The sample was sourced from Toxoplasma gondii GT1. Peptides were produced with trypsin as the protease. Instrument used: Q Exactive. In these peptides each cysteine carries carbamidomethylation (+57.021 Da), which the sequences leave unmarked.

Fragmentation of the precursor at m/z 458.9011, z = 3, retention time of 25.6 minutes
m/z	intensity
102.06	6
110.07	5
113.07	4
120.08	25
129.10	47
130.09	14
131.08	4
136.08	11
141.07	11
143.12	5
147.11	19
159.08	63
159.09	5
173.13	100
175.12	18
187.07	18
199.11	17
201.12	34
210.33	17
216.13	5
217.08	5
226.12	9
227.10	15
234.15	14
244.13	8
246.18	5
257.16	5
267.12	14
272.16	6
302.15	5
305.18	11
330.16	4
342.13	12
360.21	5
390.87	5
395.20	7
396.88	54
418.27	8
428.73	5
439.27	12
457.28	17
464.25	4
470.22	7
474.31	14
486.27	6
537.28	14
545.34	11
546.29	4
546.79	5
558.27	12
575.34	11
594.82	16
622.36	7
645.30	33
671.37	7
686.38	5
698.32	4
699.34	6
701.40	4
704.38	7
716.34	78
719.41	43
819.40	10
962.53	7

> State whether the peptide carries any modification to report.
No, nothing to report.

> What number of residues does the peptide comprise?
It has 13 residues.

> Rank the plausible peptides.
1. DAPEDKPGFLASK, probability 99%

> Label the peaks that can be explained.
147.11 is y1, 234.15 is y2, 305.18 is y3, 418.27 is y4, 622.36 is y6, 719.41 is y7, 360.21 is y7^2, 962.53 is y9, 546.29 is y10^2, 594.82 is y11^2, 396.88 is y11^3, 187.07 is b2, 129.10 is y1-H2O, 130.09 is y1-NH3, 216.13 is y2-H2O, 201.12 is y4-NH3^2, 701.40 is y7-H2O, 537.28 is y10-H2O^2, 159.08 is a2, 272.16 is int LAS, 302.15 is int PGF, 342.13 is int PED, 470.22 is int PEDK, 486.27 is int PGFLA, 102.06 is imm(E), 120.08 is imm(F), 546.79 is y10^2 iso1